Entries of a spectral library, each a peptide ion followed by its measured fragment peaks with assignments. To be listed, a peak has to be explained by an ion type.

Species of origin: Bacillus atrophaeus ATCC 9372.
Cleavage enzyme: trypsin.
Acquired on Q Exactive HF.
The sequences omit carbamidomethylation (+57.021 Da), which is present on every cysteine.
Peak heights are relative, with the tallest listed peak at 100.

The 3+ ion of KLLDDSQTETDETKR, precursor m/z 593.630
175.1195 / 27 "y1+"
375.1917 / 13 "y6++"
404.2593 / 25 "y3+"
533.3016 / 43 "y4+"
585.3299 / 13 "b5+"
648.3300 / 41 "y5+"
654.3455 / 11 "b6-H2O+"
672.3563 / 27 "b6+"
712.8091 / 12 "y12++"
749.3771 / 100 "y6+"
769.3464 / 30 "y13++"
800.4107 / 34 "b7+"
878.4180 / 45 "y7+"
883.4484 / 15 "b8-H2O+"
884.4349 / 14 "b8-NH3+"
979.4636 / 52 "y8+"
Confidence: very high

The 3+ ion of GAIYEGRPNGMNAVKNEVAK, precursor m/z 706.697
218.1487 / 10 "y2+"
242.1489 / 28 "b3+"
317.2168 / 14 "y3+"
486.7750 / 6 "y9++"
542.2931 / 8 "y5-H2O+"
560.3005 / 8 "y5+"
626.3154 / 8 "y17+++"
664.0101 / 13 "y18+++"
664.3469 / 24 "y18+++ M+1"
688.3951 / 16 "y6+"
784.3979 / 10 "y15-NH3++"
787.4545 / 9 "y7+"
792.9225 / 31 "y15++"
848.9192 / 9 "y16-NH3++"
857.4357 / 48 "y16++"
901.4230 / 6 "b17++"
929.9625 / 8 "y17-H2O++"
930.4573 / 21 "y17-NH3++"
938.9689 / 100 "y17++"
972.5328 / 9 "y9+"
995.4976 / 19 "y18++"
Confidence: very high